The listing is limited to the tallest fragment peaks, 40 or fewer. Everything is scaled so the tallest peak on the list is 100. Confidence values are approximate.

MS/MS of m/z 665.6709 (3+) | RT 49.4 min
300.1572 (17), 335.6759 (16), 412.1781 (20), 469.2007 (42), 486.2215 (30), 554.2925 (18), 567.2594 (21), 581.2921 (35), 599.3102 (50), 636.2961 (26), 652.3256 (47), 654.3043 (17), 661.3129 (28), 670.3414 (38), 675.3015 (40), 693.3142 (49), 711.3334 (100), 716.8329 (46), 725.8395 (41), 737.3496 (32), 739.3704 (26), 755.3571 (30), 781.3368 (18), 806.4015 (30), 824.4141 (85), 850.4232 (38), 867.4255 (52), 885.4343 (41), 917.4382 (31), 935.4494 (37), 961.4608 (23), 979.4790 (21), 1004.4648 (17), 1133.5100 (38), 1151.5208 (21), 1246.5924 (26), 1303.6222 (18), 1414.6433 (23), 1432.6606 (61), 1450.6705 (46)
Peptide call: QLEDIASQLELGEIQLAT plus an aluminium ion in place of three protons (+23.958 Da), site not determined - weak
Assigned peaks: int. DIA = 300.1572, b4 = 486.2215, b5-H2O = 581.2921, b5 = 599.3102, b6 = 670.3414, b7-H2O = 739.3704, b8-H2O = 867.4255, b8 = 885.4343, y9-H2O = 979.4790, b10-H2O = 1133.5100, b10 = 1151.5208, b11-H2O = 1246.5924, b12-H2O = 1303.6222, b13-H2O = 1432.6606, b13 = 1450.6705

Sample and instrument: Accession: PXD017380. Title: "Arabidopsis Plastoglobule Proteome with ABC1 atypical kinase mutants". Origin (species): Arabidopsis thaliana. Proteolysis: trypsin. The mass spectrometer was Q Exactive.